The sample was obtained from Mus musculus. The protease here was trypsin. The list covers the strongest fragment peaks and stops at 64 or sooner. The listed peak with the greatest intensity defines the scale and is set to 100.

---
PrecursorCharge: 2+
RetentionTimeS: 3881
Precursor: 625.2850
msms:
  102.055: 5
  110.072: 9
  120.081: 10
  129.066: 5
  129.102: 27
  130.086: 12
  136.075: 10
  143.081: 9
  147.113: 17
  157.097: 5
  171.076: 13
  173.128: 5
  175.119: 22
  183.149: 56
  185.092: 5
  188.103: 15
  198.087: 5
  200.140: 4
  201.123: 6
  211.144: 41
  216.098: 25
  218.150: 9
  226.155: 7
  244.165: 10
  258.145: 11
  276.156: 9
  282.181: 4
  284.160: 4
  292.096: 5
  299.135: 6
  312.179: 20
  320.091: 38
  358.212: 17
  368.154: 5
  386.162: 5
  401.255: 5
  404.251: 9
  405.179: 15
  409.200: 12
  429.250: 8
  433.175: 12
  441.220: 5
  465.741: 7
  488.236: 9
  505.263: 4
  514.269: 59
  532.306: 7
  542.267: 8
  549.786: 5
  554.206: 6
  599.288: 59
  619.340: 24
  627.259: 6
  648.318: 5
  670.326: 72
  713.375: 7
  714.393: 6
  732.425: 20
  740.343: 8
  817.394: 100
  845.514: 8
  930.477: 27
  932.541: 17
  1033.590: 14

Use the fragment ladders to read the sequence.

The precursor sits at m/z 625.2850 with charge 2+, so the neutral mass is 1248.555 Da.

From the C-terminus, the y series, with water plus one proton (19.018) as its origin:
y1 175.119: +156.101 = R
y2 312.179: +137.060 = H
y3 441.220: +129.041 = E
y4 542.267: +101.047 = T
y5 599.288: +57.021 = G
y6 670.326: +71.038 = A
y7 817.394: +147.068 = F
y8 930.477: +113.083 = L/I
Going from the last y ion to the whole peptide (MH+): 319.09 = an open gap

b series read N-terminus first; origin at a proton (1.007):
b 320.091: +319.084 = an open gap
b 433.175: +113.084 = L/I

From these steps alone: [319.084 Da]LFAGTEHR. L stands for leucine or isoleucine, which have the same mass.

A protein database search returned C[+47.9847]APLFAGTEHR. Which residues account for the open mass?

Gap 319.084 -> C[+47.9847]AP (319.084)
Calculated mass 1248.556 Da; observed 1248.555 Da.

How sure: 90%
Ion assignments: {"175.119": "y1", "312.179": "y2", "441.220": "y3", "542.267": "y4", "599.288": "y5", "670.326": "y6", "817.394": "y7", "409.200": "y7++", "930.477": "y8", "465.741": "y8++", "514.269": "y9++", "549.786": "y10++", "320.091": "b3", "433.175": "b4", "505.263": "y9-H2O++", "292.096": "a3", "405.179": "a4", "129.066": "int. AG", "183.149": "int. PL-CO", "211.144": "int. PL", "282.181": "int. APL", "358.212": "int. PLF", "368.154": "int. TEH", "429.250": "int. APLF", "102.055": "immonium E", "110.072": "immonium H", "120.081": "immonium F"}